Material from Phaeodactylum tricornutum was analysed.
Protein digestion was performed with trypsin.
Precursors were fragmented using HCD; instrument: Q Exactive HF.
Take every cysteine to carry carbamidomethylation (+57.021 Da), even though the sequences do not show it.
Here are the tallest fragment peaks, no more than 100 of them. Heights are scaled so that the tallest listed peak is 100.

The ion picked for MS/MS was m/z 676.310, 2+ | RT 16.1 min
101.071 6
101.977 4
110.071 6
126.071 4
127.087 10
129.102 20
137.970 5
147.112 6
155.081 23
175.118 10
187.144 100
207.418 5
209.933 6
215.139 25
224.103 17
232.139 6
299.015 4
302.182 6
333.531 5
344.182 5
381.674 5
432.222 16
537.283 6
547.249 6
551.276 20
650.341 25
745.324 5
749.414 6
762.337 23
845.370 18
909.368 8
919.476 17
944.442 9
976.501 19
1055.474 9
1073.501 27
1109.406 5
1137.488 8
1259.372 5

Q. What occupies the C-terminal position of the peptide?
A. It is arginine (R).

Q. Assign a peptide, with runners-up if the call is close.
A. TIEVM(ox)NTDAEGR (confidence 99%)

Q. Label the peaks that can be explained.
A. 187.144 is a2, 215.139 is b2, 762.337 is y7, 845.370 is y8-CH4SO, 432.222 is y4, 175.118 is y1, 944.442 is y9-CH4SO, 909.368 is y8, 1137.488 is y10, 547.249 is y5, 232.139 is y2, 381.674 is y7 2+, 344.182 is b3, 745.324 is y7-NH3

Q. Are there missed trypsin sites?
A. No missed sites.

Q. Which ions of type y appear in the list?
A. y1, y2, y4, y5, y7, y8 and y10.